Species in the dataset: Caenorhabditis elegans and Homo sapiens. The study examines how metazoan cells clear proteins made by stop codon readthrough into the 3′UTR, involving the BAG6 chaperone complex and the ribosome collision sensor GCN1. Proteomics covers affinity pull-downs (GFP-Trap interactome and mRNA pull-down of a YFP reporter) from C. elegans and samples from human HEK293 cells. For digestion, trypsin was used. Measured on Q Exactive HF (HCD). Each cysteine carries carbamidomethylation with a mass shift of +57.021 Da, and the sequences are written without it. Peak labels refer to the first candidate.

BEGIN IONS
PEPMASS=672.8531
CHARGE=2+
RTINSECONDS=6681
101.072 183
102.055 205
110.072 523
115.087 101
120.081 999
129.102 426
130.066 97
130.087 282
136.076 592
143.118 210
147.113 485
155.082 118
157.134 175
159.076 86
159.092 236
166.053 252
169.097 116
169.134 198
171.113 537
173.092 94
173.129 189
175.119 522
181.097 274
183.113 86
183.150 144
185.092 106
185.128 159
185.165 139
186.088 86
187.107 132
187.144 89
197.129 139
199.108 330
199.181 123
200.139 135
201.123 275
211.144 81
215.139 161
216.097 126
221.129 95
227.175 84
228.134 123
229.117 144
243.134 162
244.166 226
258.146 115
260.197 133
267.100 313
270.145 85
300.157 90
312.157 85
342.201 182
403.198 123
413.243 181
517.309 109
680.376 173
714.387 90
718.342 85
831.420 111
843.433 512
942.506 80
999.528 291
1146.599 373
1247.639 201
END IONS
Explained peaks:
175.119  y1 +R
517.309  y5
680.376  y6 +Y
843.433  y7 +Y
942.506  y8 +V
999.528  y9 +G
1146.599  y10 +F
1247.639  y11 +T
199.108  b2 +PT
403.198  b4 +FG
181.097  b2-H2O
171.113  a2
120.081  Imm-F
136.076  Imm-Y
Top hit: PTFGVYYGTAIR
Est. probability: 0.99
PTMs: none
Formula: C64H93N15O17
Error: +3.2 ppm
Matched intensity: 38%
Backbone bonds with an ion: 8 of 11
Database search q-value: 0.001
Neutral mass: 1343.692 Da
Order taken from the database: G8-I11